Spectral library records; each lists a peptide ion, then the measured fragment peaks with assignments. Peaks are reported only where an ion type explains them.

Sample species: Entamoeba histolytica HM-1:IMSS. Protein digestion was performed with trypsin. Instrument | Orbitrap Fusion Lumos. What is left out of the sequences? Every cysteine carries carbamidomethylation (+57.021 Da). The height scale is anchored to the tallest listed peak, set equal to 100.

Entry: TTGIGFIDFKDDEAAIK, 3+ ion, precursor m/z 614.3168
159.076 | 14 "internal TG"; 171.113 | 14 "internal GI"; 175.108 | 100 "a2"; 177.102 | 22 "internal GF-CO"; 185.092 | 27 "b2-H2O"; 201.124 | 8 "internal ID-CO"; 203.103 | 59 "b2"; 205.097 | 15 "internal GF";
228.134 | 23 "internal GIG"; 229.118 | 6 "internal ID"; 242.114 | 42 "b3-H2O"; 260.124 | 14 "b3"; 260.197 | 27 "y2"; 318.181 | 10 "internal IGF"; 331.234 | 10 "y3"; 375.203 | 18 "internal GIGF";
402.271 | 13 "y4"; 433.208 | 8 "internal GFID"; 518.769 | 22 "y9 2+"; 531.314 | 11 "y5"; 576.282 | 15 "y10 2+"; 632.825 | 17 "y11 2+"; 646.342 | 10 "y6"; 706.362 | 9 "y12 2+";
734.869 | 59 "y13 2+"; 743.359 | 9 "y7-H2O"; 761.367 | 34 "y7"; 791.410 | 9 "y14 2+"; 819.921 | 37 "y15 2+"; 870.452 | 11 "y16 2+"; 889.463 | 29 "y8"; 1036.529 | 23 "y9";
1151.557 | 52 "y10"; 1264.642 | 24 "y11"; 1468.725 | 7 "y13"
Assignment confidence: 99%

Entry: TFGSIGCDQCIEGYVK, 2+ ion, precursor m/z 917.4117
205.097 | 4 "internal FG"; 215.139 | 8 "internal IE-CO"; 221.129 | 80 "a2"; 240.134 | 10 "internal GSI-H2O"; 243.134 | 7 "internal IE"; 246.181 | 15 "y2"; 249.123 | 36 "b2"; 258.145 | 6 "internal GSI";
274.119 | 7 "internal FGS-H2O"; 288.135 | 4 "b3-H2O"; 289.097 | 4 "internal QC"; 292.129 | 5 "internal FGS"; 306.145 | 17 "b3"; 331.142 | 4 "internal IGC"; 365.182 | 4 "a4"; 375.167 | 34 "b4-H2O";
393.177 | 18 "b4"; 404.123 | 4 "internal CDQ"; 409.245 | 4 "y3"; 466.266 | 27 "y4"; 488.251 | 8 "b5-H2O"; 595.308 | 26 "y5"; 708.393 | 10 "y6"; 721.325 | 4 "y12 2+";
868.424 | 17 "y7"; 979.455 | 8 "y8-NH3"; 996.482 | 14 "y8"; 1111.508 | 20 "y9"; 1271.540 | 20 "y10"; 1311.535 | 4 "y11-NH3"; 1328.560 | 100 "y11"; 1441.646 | 18 "y12";
1528.677 | 8 "y13"; 1585.700 | 22 "y14"
Assignment confidence: 99%

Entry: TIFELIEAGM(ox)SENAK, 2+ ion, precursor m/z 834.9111
187.144 | 100 "a2"; 197.128 | 15 "b2-H2O"; 215.139 | 85 "b2"; 217.082 | 8 "internal SE"; 218.150 | 9 "y2"; 243.134 | 14 "internal EL"; 249.124 | 15 "internal FE-CO"; 261.160 | 7 "internal IF";
277.118 | 68 "internal FE"; 332.193 | 15 "y3"; 362.207 | 22 "b3"; 390.203 | 42 "internal IFE"; 463.257 | 8 "a4"; 473.241 | 25 "b4-H2O"; 491.250 | 38 "b4"; 503.287 | 7 "internal IFEL";
548.268 | 18 "y5"; 586.326 | 19 "b5-H2O"; 604.336 | 15 "b5"; 688.325 | 26 "y7-CH4SO"; 695.302 | 7 "y6"; 752.324 | 39 "y7"; 759.363 | 22 "y8-CH4SO"; 823.360 | 41 "y8";
888.405 | 35 "y9-CH4SO"; 934.388 | 11 "y9-H2O"; 952.403 | 67 "y9"; 1001.489 | 36 "y10-CH4SO"; 1065.487 | 53 "y10"; 1114.574 | 17 "y11-CH4SO"; 1178.570 | 24 "y11"; 1243.616 | 10 "y12-CH4SO";
1307.613 | 13 "y12"; 1390.687 | 13 "y13-CH4SO"; 1454.681 | 14 "y13"
Assignment confidence: 99%

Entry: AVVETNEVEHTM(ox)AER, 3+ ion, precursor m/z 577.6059
171.113 | 100 "b2"; 175.119 | 24 "y1"; 270.182 | 11 "b3"; 327.130 | 10 "internal ETN-H2O"; 343.161 | 8 "internal NEV"; 345.140 | 22 "internal ETN"; 375.199 | 9 "y3"; 380.674 | 8 "y6 2+";
444.210 | 9 "internal VETN"; 458.236 | 8 "y4-CH4SO"; 474.184 | 11 "internal ETNE"; 494.728 | 18 "y8 2+"; 522.234 | 8 "y4"; 550.247 | 11 "y9-H2O 2+"; 559.249 | 13 "y9 2+"; 584.273 | 12 "y10-CH4SO 2+";
616.274 | 19 "y10 2+"; 623.280 | 20 "y5"; 634.796 | 29 "y11-CH4SO 2+"; 657.792 | 9 "y11-H2O 2+"; 658.287 | 13 "y11-NH3 2+"; 666.795 | 50 "y11 2+"; 696.342 | 28 "y6-CH4SO"; 699.316 | 21 "y12-CH4SO 2+";
722.311 | 30 "y12-H2O 2+"; 731.317 | 42 "y12 2+"; 748.852 | 21 "y13-CH4SO 2+"; 760.340 | 31 "y6"; 772.344 | 12 "y13-NH3 2+"; 780.850 | 28 "y13 2+"; 825.383 | 36 "y7-CH4SO"; 889.382 | 41 "y7";
924.452 | 18 "y8-CH4SO"; 988.452 | 26 "y8"; 1117.497 | 10 "y9"
Assignment confidence: 99%

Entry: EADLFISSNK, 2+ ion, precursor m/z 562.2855
120.081 | 41 "imm F"; 129.102 | 67 "y1-H2O"; 130.086 | 18 "y1-NH3"; 147.113 | 32 "y1"; 173.092 | 50 "a2"; 173.128 | 7 "internal IS-CO"; 183.076 | 29 "b2-H2O"; 201.087 | 15 "b2";
201.123 | 31 "internal IS"; 229.118 | 10 "internal DL"; 244.129 | 12 "y2-NH3"; 261.157 | 36 "y2"; 298.103 | 39 "b3-H2O"; 316.114 | 23 "b3"; 348.188 | 36 "y3"; 376.187 | 12 "internal DLF";
411.188 | 33 "b4-H2O"; 417.210 | 9 "y4-H2O"; 435.220 | 100 "y4"; 548.304 | 78 "y5"; 558.257 | 7 "b5-H2O"; 695.367 | 85 "y6"; 808.454 | 10 "y7"; 923.482 | 27 "y8"
Assignment confidence: 99%

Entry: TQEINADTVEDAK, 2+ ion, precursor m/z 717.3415
186.087 | 6 "internal NA"; 201.123 | 2 "y2-NH3"; 202.118 | 7 "a2"; 212.103 | 11 "b2-H2O"; 213.087 | 6 "b2-NH3"; 215.139 | 6 "internal EI-CO"; 218.150 | 17 "y2"; 228.134 | 3 "internal IN";
230.113 | 100 "b2"; 243.134 | 2 "internal EI"; 258.108 | 8 "internal QE"; 331.161 | 2 "a3"; 333.176 | 13 "y3"; 341.145 | 6 "b3-H2O"; 342.129 | 11 "b3-NH3"; 359.156 | 64 "b3";
371.193 | 2 "internal QEI"; 402.161 | 4 "internal NADT"; 444.208 | 5 "y4-H2O"; 444.246 | 3 "a4"; 445.193 | 2 "y4-NH3"; 455.217 | 2 "b4-NH3"; 462.219 | 20 "y4"; 472.241 | 4 "b4";
561.287 | 11 "y5"; 569.256 | 3 "b5-NH3"; 657.813 | 7 "y12-H2O 2+"; 662.334 | 21 "y6"; 777.361 | 25 "y7"; 848.398 | 27 "y8"; 944.436 | 3 "y9-H2O"; 945.416 | 8 "y9-NH3";
962.441 | 65 "y9"; 1058.498 | 3 "y10-NH3"; 1075.524 | 39 "y10"; 1186.554 | 9 "y11-H2O"; 1204.568 | 53 "y11"; 1315.595 | 3 "y12-NH3"
Assignment confidence: 99%